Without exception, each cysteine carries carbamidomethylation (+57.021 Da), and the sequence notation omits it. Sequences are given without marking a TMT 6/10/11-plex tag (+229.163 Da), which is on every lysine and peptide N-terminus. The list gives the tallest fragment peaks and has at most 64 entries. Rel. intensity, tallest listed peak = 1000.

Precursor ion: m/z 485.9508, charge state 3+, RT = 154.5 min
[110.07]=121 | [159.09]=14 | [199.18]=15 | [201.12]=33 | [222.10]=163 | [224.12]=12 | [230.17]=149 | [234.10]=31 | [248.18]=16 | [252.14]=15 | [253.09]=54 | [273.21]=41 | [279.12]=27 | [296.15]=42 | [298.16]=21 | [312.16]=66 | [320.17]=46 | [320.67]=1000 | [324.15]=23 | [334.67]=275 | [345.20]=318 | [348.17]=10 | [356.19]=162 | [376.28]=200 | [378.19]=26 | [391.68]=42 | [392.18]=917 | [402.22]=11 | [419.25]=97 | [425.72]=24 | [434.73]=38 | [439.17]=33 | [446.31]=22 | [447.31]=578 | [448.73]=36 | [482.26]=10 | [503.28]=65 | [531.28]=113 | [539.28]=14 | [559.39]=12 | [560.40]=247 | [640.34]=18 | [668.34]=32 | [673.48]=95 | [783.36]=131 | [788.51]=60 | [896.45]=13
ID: DWHDLIAK
Conf.: 99%
Not ruled out: -
Modified residues: only the fixed ones
Calculated mass: 1454.8287 Da
Share of listed intensity explained: 64%
Bond coverage: 7 of 7
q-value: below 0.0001
Taxon: Mus musculus
What each peak is: {"Imm-H": 110.07, "Imm-W": 159.09, "cleaved tag": 230.17, "int. HD": 253.09, "int. WH-CO": 296.15, "int. WH": 324.15, "b3^2": 334.67, "b1": 345.20, "y1": 376.28, "b4^2": 392.18, "int. WHD": 439.17, "y2": 447.31, "b5^2": 448.73, "a2": 503.28, "b2": 531.28, "y3": 560.40, "a3": 640.34, "b3": 668.34, "y4": 673.48, "b4": 783.36, "y5": 788.51, "b5": 896.45}

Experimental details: Sample: Mus musculus. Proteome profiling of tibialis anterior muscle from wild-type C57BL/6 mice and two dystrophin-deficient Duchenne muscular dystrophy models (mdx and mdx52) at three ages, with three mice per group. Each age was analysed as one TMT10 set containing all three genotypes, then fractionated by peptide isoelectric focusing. Sample conditions: strain: C57BL/6 background; material: tibialis anterior muscle; health: mixed: healthy and Duchenne muscular dystrophy models; time: 16 weeks of age; multiplexed genotypes: wild type, mdx, mdx52 (3 mice each). enzyme=trypsin. Acquisition: HCD on Q Exactive.